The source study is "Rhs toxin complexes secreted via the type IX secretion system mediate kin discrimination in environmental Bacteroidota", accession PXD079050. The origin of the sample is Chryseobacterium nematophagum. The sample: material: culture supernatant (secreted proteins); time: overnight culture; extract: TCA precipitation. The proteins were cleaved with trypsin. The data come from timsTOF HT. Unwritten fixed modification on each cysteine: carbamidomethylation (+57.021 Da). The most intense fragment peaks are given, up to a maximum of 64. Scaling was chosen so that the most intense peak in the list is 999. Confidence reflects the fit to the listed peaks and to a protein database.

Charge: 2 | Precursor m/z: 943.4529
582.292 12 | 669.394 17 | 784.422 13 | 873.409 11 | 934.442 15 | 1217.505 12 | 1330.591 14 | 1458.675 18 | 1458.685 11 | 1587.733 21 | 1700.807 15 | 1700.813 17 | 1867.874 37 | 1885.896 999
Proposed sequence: NAIEKIDNDQYYGQSK
Assignment confidence: highly likely, 90%
Close rivals: none close
Precursor mass error: +3.1 ppm; Matched intensity: 94%; Order not fixed by the main ion series: N1-A2, N8-D9, Q10-Y11, Y12-K16
Interpreted peaks:
  582.292 y5
  669.394 b6
  784.422 b7
  873.409 y7
  934.442 precursor-H2O++
  1217.505 y10
  1330.591 y11
  1458.685 y12
  1587.733 y13
  1700.813 y14
  1885.896 precursor